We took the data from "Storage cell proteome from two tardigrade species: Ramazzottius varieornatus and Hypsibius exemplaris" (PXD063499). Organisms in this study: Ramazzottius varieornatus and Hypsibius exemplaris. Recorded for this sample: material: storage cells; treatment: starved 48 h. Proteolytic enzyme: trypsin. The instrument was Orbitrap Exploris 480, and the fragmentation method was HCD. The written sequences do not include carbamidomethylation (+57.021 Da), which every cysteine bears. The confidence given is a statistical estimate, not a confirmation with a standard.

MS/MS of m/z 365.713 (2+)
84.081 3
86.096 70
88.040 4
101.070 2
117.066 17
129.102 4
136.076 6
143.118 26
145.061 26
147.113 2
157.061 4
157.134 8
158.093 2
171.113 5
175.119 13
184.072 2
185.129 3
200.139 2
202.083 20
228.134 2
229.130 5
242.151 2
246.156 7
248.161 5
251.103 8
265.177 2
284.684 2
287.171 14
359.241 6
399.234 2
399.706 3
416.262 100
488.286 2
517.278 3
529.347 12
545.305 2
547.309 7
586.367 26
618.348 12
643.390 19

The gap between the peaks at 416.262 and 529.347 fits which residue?
gap=113.085; residue=leucine or isoleucine (L/I); residue mass=113.084

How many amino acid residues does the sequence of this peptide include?
Residues: 8.

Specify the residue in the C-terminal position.
R, arginine.

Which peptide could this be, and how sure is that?
SGGIGLAR
Certainty: 0.99
Also possible: -

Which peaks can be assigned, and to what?
86.096 -> imm. L/I; 117.066 -> a2+; 143.118 -> int GI-CO; 145.061 -> b2+; 157.134 -> int LA-CO; 158.093 -> y1-NH3+; 171.113 -> int GI; 175.119 -> y1+; 184.072 -> b3-H2O+; 185.129 -> int LA; 202.083 -> b3+; 228.134 -> int GGI; 229.130 -> y2-NH3+; 242.151 -> int GLA; 246.156 -> y2+; 265.177 -> y5++; 359.241 -> y3+; 399.234 -> y4-NH3+; 416.262 -> y4+; 529.347 -> y5+; 586.367 -> y6+; 643.390 -> y7+

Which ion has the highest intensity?
It is y4+ at m/z 416.262: the last 4 residues (GLAR), charge 1+.

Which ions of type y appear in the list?
y1, y2, y3, y4, y5, y6 and y7.

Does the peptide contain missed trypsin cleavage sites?
The peptide contains none.